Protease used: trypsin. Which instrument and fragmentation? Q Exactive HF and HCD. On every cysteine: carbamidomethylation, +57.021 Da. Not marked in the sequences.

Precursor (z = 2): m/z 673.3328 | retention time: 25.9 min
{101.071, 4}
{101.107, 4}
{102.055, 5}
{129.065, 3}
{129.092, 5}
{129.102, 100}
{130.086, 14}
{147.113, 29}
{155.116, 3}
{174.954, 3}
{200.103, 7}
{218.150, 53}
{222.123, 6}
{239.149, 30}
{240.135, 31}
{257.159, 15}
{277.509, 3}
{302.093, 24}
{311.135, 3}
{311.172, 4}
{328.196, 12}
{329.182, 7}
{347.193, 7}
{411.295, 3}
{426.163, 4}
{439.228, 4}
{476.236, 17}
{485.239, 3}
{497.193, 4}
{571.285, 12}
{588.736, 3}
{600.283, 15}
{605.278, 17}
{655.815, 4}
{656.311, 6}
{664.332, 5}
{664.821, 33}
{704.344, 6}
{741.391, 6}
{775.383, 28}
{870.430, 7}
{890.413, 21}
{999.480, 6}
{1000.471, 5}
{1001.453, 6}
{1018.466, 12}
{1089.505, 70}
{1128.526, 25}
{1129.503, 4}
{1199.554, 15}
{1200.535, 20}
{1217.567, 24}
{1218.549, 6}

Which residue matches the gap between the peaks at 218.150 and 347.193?
The two peaks differ by 129.043; this matches glutamate (E), residue mass 129.043.

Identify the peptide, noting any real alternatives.
KQAQDAVEEEAK
How sure: confident

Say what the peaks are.
101.071: Q immonium, 101.107: a1, 102.055: E immonium, 129.102: y1-H2O, 130.086: y1-NH3, 147.113: y1, 200.103: internal QA, 218.150: y2, 239.149: b2-H2O, 240.135: b2-NH3, 257.159: b2, 311.172: b3-NH3, 328.196: b3, 329.182: y3-H2O, 347.193: y3, 439.228: b4-NH3, 476.236: y4, 571.285: b5, 600.283: b11++, 605.278: y5, 664.332: precursor-H2O++, 664.821: precursor-NH3++, 704.344: y6, 741.391: b7, 775.383: y7, 870.430: b8, 890.413: y8, 999.480: b9, 1000.471: y9-H2O, 1001.453: y9-NH3, 1018.466: y9, 1089.505: y10, 1128.526: b10, 1199.554: b11, 1200.535: y11-NH3, 1217.567: y11